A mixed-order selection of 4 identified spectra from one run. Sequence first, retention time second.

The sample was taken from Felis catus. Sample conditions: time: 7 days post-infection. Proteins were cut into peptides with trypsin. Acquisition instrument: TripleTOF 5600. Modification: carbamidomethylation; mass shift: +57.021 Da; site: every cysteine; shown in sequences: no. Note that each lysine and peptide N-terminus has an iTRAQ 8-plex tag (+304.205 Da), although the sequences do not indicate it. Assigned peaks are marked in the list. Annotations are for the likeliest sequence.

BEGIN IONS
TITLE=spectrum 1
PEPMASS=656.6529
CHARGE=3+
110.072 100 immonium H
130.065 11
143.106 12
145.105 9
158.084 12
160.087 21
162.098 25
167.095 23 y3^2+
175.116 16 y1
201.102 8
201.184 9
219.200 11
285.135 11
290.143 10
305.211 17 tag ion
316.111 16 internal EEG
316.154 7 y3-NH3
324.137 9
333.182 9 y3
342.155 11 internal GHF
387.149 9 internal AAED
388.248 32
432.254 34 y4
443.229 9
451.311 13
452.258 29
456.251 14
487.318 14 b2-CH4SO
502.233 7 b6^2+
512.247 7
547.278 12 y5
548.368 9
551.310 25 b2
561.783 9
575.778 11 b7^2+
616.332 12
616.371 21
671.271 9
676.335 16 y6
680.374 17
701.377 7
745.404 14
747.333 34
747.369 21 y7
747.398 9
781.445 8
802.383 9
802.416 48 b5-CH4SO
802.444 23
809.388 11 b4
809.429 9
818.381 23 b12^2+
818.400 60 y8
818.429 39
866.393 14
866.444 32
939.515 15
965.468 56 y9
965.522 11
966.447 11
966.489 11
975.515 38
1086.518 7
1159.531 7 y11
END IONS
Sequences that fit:
1. M(+15.99)VEEGHFAAEDVASR (99%)
Retention time: 23.9 min

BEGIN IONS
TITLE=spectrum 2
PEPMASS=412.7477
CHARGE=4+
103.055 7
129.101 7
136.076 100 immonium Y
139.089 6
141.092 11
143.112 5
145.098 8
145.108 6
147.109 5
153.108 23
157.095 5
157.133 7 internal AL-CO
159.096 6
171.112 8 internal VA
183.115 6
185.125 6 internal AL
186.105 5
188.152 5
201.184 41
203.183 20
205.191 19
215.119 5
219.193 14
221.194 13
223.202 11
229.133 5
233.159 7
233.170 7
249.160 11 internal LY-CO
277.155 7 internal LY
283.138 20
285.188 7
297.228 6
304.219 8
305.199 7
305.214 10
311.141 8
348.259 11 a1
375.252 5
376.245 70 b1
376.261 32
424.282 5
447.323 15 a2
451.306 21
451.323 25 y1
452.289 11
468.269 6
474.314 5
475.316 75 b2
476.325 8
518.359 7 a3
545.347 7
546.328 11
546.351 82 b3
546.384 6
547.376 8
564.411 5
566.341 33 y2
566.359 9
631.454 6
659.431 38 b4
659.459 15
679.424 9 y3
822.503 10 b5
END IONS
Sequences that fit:
1. AVALYFIDK (90%)
Retention time: 43.3 min

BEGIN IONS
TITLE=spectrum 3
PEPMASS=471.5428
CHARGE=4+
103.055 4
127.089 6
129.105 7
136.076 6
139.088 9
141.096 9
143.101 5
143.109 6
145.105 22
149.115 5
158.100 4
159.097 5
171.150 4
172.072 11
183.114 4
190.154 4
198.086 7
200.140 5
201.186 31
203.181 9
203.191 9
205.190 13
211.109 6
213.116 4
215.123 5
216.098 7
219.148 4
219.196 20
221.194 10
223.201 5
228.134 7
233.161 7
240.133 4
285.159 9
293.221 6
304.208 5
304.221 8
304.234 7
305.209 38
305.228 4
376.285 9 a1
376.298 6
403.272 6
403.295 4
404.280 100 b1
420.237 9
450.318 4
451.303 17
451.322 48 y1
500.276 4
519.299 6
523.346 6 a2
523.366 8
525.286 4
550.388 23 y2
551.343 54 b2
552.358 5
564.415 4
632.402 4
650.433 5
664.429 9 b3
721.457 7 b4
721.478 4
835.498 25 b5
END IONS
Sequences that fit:
1. VFIGNLNTAVVK (99%)
Retention time: 38.3 min

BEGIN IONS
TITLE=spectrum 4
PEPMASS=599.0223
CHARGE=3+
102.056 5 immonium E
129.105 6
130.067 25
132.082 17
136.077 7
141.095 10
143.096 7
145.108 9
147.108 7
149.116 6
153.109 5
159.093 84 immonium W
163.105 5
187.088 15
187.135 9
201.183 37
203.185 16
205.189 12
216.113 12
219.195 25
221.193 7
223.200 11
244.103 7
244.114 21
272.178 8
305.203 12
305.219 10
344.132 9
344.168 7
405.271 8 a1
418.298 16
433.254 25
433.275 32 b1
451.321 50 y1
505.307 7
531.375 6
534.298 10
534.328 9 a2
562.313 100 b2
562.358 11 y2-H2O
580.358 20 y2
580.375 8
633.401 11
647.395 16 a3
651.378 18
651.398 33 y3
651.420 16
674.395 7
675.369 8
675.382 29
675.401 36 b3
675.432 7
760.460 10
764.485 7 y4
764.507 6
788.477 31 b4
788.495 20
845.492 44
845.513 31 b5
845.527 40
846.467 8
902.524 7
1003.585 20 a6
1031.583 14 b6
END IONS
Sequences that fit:
1. QELLGWLAEK (99%)
Retention time: 48.2 min